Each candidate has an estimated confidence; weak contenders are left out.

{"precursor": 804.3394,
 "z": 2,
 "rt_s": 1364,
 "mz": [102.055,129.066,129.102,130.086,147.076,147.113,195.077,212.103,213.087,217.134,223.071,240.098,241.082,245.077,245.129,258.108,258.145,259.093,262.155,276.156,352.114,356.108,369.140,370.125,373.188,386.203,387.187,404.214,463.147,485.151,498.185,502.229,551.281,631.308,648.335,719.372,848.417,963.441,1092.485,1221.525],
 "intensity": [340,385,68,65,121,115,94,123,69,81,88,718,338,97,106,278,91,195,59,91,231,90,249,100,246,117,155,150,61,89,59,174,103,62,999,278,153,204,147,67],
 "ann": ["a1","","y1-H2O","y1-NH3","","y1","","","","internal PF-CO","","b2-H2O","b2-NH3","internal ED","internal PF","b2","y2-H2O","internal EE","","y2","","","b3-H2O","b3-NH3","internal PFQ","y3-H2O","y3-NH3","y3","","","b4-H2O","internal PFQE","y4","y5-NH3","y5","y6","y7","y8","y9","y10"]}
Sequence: EQEEEDEAPFQEK
ID confidence: very strong
Modifications: none
Error: +0.5 ppm
Observed mass: 1606.664 Da

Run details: The sample was sourced from Homo sapiens. Sample details: clinical group: histologically normal; time: adult; material: adrenal gland; extract: basic reversed-phase peptide fractionation; method: basic reversed-phase fractionation, LTQ Orbitrap Velos; fraction: 14. Fragmentation type: HCD.